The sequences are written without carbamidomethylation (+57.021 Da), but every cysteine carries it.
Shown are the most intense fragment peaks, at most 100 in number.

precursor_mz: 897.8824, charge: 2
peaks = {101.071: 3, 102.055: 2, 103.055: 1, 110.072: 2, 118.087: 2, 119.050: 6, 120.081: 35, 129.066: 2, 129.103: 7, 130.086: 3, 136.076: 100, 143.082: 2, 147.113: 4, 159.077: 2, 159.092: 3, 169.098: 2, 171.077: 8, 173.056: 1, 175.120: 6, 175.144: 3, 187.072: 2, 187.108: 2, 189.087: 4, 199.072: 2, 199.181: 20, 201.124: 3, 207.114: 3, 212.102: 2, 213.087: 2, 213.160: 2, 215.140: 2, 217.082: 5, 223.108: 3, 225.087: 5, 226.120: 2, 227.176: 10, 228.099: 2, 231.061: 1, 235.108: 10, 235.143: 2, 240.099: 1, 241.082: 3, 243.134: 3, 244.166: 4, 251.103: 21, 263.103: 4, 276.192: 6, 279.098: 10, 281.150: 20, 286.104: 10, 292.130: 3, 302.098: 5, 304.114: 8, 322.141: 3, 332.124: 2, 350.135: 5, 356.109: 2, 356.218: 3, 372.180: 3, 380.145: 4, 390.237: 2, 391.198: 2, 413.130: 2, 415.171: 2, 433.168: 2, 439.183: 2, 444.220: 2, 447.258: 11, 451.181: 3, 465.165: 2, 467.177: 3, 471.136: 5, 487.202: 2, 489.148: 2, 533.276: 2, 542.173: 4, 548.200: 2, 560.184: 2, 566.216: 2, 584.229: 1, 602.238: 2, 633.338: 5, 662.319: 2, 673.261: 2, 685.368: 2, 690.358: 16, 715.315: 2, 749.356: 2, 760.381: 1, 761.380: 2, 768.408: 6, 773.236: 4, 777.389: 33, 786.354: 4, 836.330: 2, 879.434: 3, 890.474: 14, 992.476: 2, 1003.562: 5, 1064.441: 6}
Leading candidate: IIEEDDAYDFSTDYV (prob. 99%)
Mods: none
Monoisotopic mass: 1793.7520 Da
Explained intensity: 44%
Organism: Homo sapiens
Observed mass: 1793.750 Da
Matched peaks:
102.055 → imm(E)
118.087 → y1
120.081 → imm(F)
136.076 → imm(Y)
199.181 → a2
227.176 → b2
281.150 → y2
286.104 → internal STD-18
302.098 → internal DDA
304.114 → internal STD
350.135 → internal DAY
356.218 → b3
372.180 → internal IEE
380.145 → internal TDY
451.181 → internal DFST
465.165 → internal DDAY
467.177 → internal STDY
487.202 → internal IEED
489.148 → internal EEDD
715.315 → b6
786.354 → b7
1064.441 → b9

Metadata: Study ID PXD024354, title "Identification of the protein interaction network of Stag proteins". Source organism: Homo sapiens. Conditions of this sample: strain: HCT116 RAD21-mAID-mClover OsTIR1; material: chromatin-bound protein immunoprecipitate. Protease: trypsin. Spectra were acquired on Q Exactive. Fragments with a clear isotope pattern were recalculated as singly charged ions.